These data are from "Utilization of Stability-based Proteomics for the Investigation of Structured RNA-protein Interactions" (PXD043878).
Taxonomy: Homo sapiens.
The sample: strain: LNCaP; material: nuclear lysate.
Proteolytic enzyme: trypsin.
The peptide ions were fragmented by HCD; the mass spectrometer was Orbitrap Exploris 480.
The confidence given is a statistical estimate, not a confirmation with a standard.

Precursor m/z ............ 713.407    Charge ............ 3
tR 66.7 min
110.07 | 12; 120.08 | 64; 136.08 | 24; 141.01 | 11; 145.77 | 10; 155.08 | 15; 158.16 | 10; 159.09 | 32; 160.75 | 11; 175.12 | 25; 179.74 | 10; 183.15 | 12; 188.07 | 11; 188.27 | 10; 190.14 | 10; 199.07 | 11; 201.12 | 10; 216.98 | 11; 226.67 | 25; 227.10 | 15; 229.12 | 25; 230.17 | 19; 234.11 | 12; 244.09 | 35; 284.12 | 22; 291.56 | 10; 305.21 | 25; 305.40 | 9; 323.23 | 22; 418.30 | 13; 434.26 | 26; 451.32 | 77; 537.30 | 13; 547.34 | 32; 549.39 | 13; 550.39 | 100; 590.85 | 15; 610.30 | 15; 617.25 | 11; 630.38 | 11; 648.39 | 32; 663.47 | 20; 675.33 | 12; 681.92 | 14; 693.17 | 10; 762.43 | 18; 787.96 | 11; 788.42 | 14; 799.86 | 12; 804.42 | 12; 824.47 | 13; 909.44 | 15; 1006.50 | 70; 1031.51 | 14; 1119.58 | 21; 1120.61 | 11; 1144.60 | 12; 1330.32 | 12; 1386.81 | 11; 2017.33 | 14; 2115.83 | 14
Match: (+304.21)-ELTNEDLLDQLVK(+304.21)
Estimated confidence: confident
Mods: a TMTpro tag on the N-terminus and a TMTpro tag on K13
Chemical formula: C82[13C]14H162N18[15N]4O31
Monoisotopic mass: 2137.2127 Da
Matched intensity: 36%
Cleavages seen: 9 of 12
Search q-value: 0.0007
Species: Homo sapiens
Observed mass: 2137.199 Da
Specificity: one end was not made by the enzyme
Stretches of unproven order: E5-D6, L8-Q10
Fragment matches:
| m/z | ion |
|---|---|
| 451.32 | y1 |
| 550.39 | y2 |
| 663.47 | y3 |
| 434.26 | b1 |
| 547.34 | b2 |
| 648.39 | b3 |
| 762.43 | b4 |
| 1006.50 | b6 |
| 1119.58 | b7 |
| 630.38 | b3-18 |
| 305.21 | tag ion |